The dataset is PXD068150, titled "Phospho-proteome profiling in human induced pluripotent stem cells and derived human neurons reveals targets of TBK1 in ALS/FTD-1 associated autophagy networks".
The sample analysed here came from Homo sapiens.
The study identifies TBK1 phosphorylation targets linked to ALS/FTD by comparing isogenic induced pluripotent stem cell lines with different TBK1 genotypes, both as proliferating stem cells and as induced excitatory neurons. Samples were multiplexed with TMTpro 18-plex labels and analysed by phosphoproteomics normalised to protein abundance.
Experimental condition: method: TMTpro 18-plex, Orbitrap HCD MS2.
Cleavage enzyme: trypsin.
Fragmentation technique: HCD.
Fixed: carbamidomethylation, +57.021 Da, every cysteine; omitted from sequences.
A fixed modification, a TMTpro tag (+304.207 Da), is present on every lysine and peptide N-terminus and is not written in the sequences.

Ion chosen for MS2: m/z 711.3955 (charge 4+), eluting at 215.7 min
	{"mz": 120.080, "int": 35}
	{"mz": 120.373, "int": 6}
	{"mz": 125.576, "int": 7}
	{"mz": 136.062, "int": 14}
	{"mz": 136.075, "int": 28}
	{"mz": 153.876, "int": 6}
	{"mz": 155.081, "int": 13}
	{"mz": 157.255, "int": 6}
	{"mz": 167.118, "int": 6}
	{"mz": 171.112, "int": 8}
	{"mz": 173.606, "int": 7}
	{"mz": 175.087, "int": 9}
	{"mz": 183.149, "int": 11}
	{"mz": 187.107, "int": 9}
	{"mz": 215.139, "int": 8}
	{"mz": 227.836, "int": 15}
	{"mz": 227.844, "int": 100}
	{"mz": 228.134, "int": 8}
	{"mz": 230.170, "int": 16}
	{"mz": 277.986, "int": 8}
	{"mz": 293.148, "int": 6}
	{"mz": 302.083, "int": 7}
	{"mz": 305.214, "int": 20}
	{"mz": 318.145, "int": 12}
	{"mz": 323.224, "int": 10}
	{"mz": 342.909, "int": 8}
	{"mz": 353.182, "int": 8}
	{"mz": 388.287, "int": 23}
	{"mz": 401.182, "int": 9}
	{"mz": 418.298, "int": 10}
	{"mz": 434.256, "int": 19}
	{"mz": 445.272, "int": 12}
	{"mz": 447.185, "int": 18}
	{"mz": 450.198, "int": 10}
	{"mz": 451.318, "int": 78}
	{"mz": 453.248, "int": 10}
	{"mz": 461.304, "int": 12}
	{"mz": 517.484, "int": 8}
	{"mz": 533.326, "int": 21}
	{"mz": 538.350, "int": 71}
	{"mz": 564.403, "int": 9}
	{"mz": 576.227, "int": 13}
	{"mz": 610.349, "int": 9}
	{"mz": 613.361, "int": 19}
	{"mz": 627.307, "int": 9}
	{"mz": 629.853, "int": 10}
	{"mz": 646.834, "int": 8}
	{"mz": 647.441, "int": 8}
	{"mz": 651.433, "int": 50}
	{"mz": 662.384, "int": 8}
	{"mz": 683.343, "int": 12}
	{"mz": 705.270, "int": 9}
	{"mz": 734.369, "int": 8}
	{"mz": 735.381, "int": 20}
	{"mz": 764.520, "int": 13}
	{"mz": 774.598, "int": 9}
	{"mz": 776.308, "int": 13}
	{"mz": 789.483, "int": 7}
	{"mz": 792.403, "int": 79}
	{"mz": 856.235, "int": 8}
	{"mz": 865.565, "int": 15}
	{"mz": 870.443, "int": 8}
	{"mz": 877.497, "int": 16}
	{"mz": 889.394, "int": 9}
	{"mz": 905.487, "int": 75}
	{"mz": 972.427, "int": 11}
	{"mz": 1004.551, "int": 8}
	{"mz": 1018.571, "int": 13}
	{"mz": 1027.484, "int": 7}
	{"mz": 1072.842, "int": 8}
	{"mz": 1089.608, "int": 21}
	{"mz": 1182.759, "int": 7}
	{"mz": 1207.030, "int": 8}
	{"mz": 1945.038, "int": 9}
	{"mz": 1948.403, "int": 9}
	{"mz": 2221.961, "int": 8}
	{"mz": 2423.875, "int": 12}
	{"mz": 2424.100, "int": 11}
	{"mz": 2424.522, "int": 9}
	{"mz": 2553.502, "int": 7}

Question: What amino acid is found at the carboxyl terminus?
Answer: Residue: lysine (K).

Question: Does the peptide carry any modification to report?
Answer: No, none.

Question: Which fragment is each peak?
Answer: 136.08: immonium Y, 155.08: PG internal, 171.11: GI internal, 187.11: VS internal, 215.14: LT internal, 305.21: cleaved tag, 318.15: PGY internal, 434.26: b_1+, 447.19: PGYE internal, 451.32: y_1+, 533.33: b_2+, 538.35: y_2+, 576.23: PGYEE internal, 651.43: y_3+, 705.27: PGYEEE internal, 735.38: b_4+, 764.52: y_4+, 792.40: b_5+, 865.57: y_5+, 877.50: a_6+, 905.49: b_6+, 1018.57: b_7+, 1089.61: b_8+

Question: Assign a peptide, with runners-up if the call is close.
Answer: EVSDGIIAPGYEEEALTILSK
Probability: 0.99

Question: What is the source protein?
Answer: Bifunctional purine biosynthesis protein ATIC (ATIC, P31939), residues 336 to 356.

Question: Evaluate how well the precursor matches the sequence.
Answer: Calc. m/z 711.3950, error +0.7 ppm.

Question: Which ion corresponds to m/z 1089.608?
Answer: The signal at m/z 1089.608 corresponds to b_8+, namely the first 8 residues (EVSDGIIA), charge 1+.